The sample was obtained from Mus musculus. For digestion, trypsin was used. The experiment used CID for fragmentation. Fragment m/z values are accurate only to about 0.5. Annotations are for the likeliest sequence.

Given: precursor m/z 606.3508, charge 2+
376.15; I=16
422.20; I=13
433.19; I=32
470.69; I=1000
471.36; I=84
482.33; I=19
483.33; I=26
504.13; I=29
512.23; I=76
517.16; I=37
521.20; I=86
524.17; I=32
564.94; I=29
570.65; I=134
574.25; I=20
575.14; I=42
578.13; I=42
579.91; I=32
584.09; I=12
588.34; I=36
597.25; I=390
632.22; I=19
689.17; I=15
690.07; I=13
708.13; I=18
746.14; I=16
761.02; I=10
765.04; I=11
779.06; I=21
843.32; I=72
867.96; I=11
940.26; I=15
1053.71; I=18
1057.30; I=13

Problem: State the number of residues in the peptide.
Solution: The peptide has 12 residues.

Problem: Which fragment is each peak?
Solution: [(433.19, "y2 +GK[+229.1629]"), (504.13, "y3 +A"), (575.14, "y4 +A"), (843.32, "y8"), (470.69, "y9++ +P"), (521.20, "y10++ +T"), (579.91, "b7"), (779.06, "b10 +GAA"), (512.23, "y10-H2O++"), (597.25, "precursor-H2O++")]

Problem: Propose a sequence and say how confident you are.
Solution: LGTPPGGGAAGK[+229.1629] (near certain)

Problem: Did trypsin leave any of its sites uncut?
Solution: None present.